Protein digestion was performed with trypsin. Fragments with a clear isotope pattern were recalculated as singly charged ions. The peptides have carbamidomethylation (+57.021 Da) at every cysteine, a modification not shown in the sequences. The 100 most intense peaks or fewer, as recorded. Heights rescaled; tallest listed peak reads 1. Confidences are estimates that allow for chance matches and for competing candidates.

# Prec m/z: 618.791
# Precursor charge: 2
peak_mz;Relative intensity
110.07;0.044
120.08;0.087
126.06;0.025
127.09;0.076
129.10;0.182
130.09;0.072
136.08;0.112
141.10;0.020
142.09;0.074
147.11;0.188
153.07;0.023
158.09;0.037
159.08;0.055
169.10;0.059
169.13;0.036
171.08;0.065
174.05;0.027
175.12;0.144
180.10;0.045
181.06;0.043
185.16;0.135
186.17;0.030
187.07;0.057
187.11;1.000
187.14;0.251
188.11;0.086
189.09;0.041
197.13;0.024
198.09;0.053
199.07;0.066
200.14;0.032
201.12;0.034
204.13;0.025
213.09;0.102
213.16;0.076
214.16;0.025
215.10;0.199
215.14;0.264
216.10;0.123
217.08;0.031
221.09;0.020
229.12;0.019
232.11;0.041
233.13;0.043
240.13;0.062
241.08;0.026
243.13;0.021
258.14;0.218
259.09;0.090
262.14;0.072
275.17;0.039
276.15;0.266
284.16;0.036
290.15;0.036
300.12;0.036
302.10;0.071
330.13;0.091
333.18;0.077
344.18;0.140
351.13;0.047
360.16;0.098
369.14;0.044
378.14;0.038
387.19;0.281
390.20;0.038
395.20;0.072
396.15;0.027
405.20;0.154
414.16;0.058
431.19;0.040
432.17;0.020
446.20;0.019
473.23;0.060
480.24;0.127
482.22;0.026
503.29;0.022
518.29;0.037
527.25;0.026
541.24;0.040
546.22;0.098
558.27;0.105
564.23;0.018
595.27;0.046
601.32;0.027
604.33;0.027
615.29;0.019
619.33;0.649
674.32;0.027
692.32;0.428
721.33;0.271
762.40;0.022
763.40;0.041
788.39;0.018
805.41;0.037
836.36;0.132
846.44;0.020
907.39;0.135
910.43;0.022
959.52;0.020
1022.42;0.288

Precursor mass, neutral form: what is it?
1235.567 Da, the result of (m/z minus 1.00728) times 2.

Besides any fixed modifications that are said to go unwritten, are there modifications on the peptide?
No, there is none to report.

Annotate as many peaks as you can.
147.11  y1
262.14  y2
333.18  y3
480.24  y4
595.27  y5
692.32  y6
805.41  y7
217.08  b2
432.17  b4
129.10  y1-H2O
130.09  y1-NH3
674.32  y6-H2O
788.39  y7-NH3
199.07  b2-H2O
300.12  b3-H2O
414.16  b4-H2O
527.25  b5-H2O
189.09  a2
120.08  Imm-F

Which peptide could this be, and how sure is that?
ESTNIPDFADK
Reliability: 0.99

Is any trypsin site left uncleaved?
It has none.

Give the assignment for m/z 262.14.
Ion: y2. m/z: 262.14. Corresponds to the last 2 residues (DK), charge 1+.

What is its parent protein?
Vacuolar protein sorting-associated protein 51 homolog (SFRICE_009897, A0A2H1WXU1, Spodoptera frugiperda), residues 278 to 288 (not unique: other genes encoding it, 1).